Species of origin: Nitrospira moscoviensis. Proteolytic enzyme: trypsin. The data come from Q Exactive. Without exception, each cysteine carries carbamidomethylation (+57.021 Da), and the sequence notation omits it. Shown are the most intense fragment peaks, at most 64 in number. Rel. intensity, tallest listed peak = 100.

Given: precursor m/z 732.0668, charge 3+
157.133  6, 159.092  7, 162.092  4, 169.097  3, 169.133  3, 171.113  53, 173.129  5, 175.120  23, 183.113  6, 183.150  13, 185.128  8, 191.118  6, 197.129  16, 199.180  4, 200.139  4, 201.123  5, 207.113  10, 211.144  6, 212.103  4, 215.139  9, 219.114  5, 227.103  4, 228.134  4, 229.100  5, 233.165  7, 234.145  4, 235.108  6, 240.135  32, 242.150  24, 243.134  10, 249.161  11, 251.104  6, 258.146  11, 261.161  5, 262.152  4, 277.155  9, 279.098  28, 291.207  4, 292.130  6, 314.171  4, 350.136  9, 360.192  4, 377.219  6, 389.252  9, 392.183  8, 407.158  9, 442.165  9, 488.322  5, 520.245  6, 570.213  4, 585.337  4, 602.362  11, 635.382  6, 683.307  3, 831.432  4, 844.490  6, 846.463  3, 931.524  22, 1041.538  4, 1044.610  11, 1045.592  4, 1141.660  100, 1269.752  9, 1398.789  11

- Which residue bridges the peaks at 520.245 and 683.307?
  It works out to 163.062, which fits tyrosine (Y) (residue mass 163.063).

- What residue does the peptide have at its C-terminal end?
  Arginine (R)

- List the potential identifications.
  {"LGAYDYIEKPLSLENVTLR": 0.99}

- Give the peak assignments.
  {"y10": 1141.660, "b2": 171.113, "internal EK-H2O": 240.135, "internal YD": 279.098, "b3": 242.150, "y1": 175.120, "y8": 931.524, "internal TL-H2O": 197.129, "internal PL-CO": 183.150, "y5": 602.362, "internal EK": 258.146, "y9": 1044.610, "y12": 1398.789, "internal YI-CO": 249.161, "internal AY-CO": 207.113, "internal IE": 243.134, "internal YDY": 442.165, "internal AYD": 350.136, "internal TL": 215.139, "y11": 1269.752, "internal YI": 277.155, "internal GAYD": 407.158, "y3": 389.252, "internal DYI": 392.183, "y11++": 635.382, "y7": 844.490, "internal PL": 211.144, "internal AY": 235.108, "b5": 520.245, "internal LS-H2O": 183.113, "internal YD-CO": 251.104, "internal GAY": 292.130, "y4": 488.322, "internal LS-CO": 173.129, "internal LS": 201.123, "y5-NH3": 585.337, "b6": 683.307}